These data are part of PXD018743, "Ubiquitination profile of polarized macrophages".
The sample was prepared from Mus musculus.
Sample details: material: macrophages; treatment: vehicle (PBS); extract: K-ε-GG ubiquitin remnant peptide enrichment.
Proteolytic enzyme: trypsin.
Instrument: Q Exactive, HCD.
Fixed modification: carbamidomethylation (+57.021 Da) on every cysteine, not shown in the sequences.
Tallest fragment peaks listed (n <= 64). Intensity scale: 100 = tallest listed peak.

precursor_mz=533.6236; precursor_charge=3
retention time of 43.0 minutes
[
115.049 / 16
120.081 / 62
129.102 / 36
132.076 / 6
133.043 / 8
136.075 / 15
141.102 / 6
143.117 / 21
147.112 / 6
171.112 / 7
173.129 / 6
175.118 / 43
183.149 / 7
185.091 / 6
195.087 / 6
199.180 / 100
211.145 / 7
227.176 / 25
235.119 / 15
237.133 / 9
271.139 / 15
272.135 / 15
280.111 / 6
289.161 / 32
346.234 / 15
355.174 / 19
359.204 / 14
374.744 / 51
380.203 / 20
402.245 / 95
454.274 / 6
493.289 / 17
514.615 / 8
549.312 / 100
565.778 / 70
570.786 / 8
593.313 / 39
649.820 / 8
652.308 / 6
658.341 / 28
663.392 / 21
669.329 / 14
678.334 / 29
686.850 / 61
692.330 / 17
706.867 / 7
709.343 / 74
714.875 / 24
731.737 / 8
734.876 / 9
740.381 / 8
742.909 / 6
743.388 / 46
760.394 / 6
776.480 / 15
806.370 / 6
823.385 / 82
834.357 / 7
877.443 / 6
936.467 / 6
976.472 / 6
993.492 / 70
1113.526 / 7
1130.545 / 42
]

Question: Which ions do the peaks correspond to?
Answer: a2 = 199.180; y4 = 549.312; y3 = 402.245; y6 = 823.385; y5 = 709.343; y9²⁺ = 565.778; y8 = 993.492; imm(F) = 120.081; y10²⁺ = 686.850; y11²⁺ = 743.388; y1 = 175.118; y9 = 1130.545; y2 = 289.161; y10-NH3²⁺ = 678.334; b2 = 227.176; b5 = 663.392; GI-CO internal = 143.117; K(gg)H internal = 380.203; y5²⁺ = 355.174; LK(gg)H internal = 493.289; b6 = 776.480; y2-NH3 = 272.135; y11-NH3²⁺ = 734.876; imm(C(cam)) = 133.043; y9-NH3 = 1113.526; GI internal = 171.112; HG internal = 195.087; y8-NH3 = 976.472; y7 = 936.467

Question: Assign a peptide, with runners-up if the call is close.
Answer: ILK(gg)HGINCFINR - 0.99

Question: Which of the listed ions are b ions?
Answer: b2, b5 and b6.

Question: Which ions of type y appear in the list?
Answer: y1, y2, y3, y4, y5, y6, y7, y8, y9, y10 and y11.

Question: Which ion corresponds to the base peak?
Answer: That peak, m/z 199.180, is a2: the first 2 residues (IL), charge 1+, minus CO.